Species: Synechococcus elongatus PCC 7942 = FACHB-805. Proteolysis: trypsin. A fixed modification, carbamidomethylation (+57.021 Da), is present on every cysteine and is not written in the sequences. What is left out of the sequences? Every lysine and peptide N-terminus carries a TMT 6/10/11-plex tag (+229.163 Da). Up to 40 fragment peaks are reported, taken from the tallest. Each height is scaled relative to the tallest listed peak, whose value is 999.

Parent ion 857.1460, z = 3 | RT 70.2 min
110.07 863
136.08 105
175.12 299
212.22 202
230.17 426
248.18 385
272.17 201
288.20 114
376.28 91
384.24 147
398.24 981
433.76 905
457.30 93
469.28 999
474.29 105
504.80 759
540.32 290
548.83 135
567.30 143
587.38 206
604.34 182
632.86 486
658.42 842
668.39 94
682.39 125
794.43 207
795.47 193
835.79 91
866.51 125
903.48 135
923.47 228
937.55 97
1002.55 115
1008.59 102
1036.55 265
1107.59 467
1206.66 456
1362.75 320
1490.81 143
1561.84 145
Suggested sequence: LMLAHAAAAQGVVAIENITGHPR - 99%
PTMs: only the fixed ones; Formula: C110[13C]4H190N33[15N]O31S; Calculated mass: 2568.4162 Da; Share of listed intensity explained: 86%; Bonds covered: 18 of 22; Observed mass: 2568.416 Da
Peak assignments:
110.07  Imm-H
175.12  y1
230.17  whole tag
272.17  y2
398.24  b5^2
433.76  b6^2
469.28  b7^2
474.29  b2
504.80  b8^2
540.32  b9^2
567.30  y5
587.38  b3
604.34  b10^2
632.86  b11^2
658.42  b4
682.39  b12^2
794.43  y7
795.47  b5
866.51  b6
923.47  y8
937.55  b7
1008.59  b8
1036.55  y9
1107.59  y10
1206.66  y11
1362.75  y13
1490.81  y14
1561.84  y15